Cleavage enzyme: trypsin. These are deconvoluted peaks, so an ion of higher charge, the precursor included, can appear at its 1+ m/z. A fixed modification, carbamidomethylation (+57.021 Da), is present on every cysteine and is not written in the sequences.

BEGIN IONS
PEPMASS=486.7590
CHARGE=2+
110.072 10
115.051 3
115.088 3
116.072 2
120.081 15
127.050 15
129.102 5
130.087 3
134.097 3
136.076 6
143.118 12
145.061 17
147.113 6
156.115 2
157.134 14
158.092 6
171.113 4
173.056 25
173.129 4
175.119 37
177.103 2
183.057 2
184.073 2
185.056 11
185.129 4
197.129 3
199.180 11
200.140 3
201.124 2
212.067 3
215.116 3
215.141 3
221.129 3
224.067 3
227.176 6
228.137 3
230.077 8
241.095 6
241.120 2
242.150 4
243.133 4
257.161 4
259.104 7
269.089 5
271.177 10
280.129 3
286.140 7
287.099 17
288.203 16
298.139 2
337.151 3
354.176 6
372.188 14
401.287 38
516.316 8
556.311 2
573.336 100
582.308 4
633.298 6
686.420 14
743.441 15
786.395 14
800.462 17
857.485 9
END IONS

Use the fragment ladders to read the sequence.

The precursor ion at m/z 486.7590 carries charge 2+, so its neutral mass is 971.503 Da.

y series, read from the C-terminus, starting from water plus a proton (19.018):
y1 175.119: +156.101 = R
y2 288.203: +113.084 = L/I
y3 401.287: +113.084 = L/I
y4 516.316: +115.029 = D
y5 573.336: +57.020 = G
y6 686.420: +113.084 = L/I
y7 743.441: +57.021 = G
y8 800.462: +57.021 = G
y9 857.485: +57.023 = G
How far from the last y ion to MH+? 115.03 = tentatively D

b series, read from the N-terminus, starting from a proton (1.007):
b2 173.056: +172.049 = a gap that may be D + G (this step gives no order)
b3 230.077: +57.021 = G
b4 287.099: +57.022 = G

These steps get as far as {115.03}GGGLGDLLR, leaving the gaps open. Each L may be isoleucine.

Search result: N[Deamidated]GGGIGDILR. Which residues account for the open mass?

115.03 = N[Deamidated] (calculated 115.027)
Total: 971.504 Da calculated, 971.503 Da from the precursor.

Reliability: confident
Peak annotations: internal GG 115.051 | internal GI-CO 143.118 | a2 145.061 | y1-NH3 158.092 | internal GI 171.113 | b2 173.056 | y1 175.119 | internal IL-CO 199.180 | b3-H2O 212.067 | internal IL 227.176 | b3 230.077 | a4 259.104 | b4-H2O 269.089 | y2-NH3 271.177 | internal IGD 286.140 | b4 287.099 | y2 288.203 | y3 401.287 | y4 516.316 | y5-NH3 556.311 | y5 573.336 | y6 686.420 | y7 743.441 | y8 800.462 | y9 857.485